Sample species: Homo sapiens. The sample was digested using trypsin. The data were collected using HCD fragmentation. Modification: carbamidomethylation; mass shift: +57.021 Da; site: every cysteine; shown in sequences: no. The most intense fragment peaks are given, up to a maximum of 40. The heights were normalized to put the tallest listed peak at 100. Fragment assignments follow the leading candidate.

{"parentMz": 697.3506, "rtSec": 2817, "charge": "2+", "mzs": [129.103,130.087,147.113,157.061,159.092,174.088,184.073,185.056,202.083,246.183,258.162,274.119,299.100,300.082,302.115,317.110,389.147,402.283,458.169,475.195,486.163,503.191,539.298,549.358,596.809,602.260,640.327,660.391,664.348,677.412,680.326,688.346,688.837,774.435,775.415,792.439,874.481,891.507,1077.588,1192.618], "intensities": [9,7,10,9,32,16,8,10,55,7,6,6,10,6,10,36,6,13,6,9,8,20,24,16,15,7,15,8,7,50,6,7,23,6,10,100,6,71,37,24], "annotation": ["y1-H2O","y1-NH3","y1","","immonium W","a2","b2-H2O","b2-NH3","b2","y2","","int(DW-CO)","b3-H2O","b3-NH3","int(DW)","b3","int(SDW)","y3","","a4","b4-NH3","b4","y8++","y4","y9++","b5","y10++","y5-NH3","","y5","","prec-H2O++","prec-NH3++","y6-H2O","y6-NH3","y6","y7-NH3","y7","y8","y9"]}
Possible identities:
1) NSDWVDQFRVK | 0.99
Elemental formula: C62H92N18O19
Precursor mass error: +5.8 ppm
Intensity explained: 95%
Backbone bonds with an ion: 10 of 10
Source protein: C-Jun-amino-terminal kinase-interacting protein 1 (MAPK8IP1, Q9UQF2)
Position in protein: 560-570
Species: Homo sapiens
Neutral mass: 1392.687 Da